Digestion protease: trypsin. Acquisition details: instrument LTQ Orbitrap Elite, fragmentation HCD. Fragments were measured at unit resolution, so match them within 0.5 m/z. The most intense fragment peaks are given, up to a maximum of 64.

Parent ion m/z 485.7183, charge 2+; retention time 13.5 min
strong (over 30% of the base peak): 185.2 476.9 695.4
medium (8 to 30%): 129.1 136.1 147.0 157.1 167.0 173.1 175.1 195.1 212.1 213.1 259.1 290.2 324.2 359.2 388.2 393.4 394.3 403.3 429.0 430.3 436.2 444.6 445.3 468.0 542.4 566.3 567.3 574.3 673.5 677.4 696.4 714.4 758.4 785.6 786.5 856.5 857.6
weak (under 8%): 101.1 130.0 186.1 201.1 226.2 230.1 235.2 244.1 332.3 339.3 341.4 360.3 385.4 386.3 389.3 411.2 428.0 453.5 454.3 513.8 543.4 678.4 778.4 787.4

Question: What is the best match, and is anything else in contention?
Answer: QM[Oxidation]EYLDR
Certainty: 99%

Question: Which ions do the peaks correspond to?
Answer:
  101.1 a1
  136.1 Imm-Y
  157.1 y1-H2O
  175.1 y1
  259.1 b2-NH3
  290.2 y2
  388.2 b3-NH3
  403.3 y3
  476.9 precursor-H2O++
  566.3 y4
  677.4 y5-H2O
  695.4 y5
  696.4 y5 isotope
  778.4 b6-H2O

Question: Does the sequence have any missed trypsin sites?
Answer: Zero.

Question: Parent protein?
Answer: cellulase (Ccel_0739, B8I7W0, Ruminiclostridium cellulolyticum), residues 32 to 38.

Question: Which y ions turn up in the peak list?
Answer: y1, y2, y3, y4 and y5.